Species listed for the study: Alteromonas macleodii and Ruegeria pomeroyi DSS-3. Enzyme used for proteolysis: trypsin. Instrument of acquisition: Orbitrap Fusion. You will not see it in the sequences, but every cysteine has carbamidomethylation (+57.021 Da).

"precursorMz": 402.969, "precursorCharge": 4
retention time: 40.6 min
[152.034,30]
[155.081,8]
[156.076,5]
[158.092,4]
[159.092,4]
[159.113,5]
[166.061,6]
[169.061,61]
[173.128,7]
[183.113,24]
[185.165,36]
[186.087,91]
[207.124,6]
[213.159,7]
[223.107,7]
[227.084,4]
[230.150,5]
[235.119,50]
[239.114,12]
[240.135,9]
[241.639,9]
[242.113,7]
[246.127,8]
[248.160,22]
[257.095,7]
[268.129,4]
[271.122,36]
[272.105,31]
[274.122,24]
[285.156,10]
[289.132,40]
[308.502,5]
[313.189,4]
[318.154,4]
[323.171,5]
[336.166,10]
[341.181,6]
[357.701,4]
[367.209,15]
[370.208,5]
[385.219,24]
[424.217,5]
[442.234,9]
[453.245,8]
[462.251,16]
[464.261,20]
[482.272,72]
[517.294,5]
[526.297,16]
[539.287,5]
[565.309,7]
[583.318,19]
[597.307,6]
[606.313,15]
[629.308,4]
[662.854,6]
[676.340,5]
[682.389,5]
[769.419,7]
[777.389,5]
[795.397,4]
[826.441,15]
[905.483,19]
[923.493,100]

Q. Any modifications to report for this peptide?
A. No, nothing to report.

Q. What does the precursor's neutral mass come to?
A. The calculation (m/z − 1.00728) × 4 returns 1607.847 Da.

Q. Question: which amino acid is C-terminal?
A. Lysine, i.e. K.

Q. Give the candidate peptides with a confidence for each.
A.
1) GQVLCKPGSVTPHTK, 0.99

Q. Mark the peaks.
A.
y9	923.493
b2	186.087
y4	482.272
b2-NH3	169.061
int(PH)	235.119
int(CK)	289.132
int(VL-CO)	185.165
int(LC)	274.122
y3	385.219
y2	248.160
y4-H2O	464.261
y5	583.318
y9-H2O	905.483
y10(2+)	526.297
y9(2+)	462.251
y3-H2O	367.209
y11(2+)	606.313
y8	826.441
int(HT)	239.114
int(TPH)	336.166
b3	285.156
y4(2+)	241.639
y12(3+)	442.234
int(PG)	155.081
y9-H2O(2+)	453.245
int(LC-CO)	246.127
int(PGS)	242.113
y7	769.419
int(VL)	213.159
y5-H2O	565.309
y11-H2O(2+)	597.307
y12(2+)	662.854
int(PH-CO)	207.124
int(PGSV)	341.181
y2-H2O	230.150
y9(3+)	308.502
int(KPGS)	370.208
y6	682.389
y10-H2O(2+)	517.294
a2	158.092
b3-NH3	268.129
int(TPH-H2O)	318.154

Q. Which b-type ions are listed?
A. b2 and b3.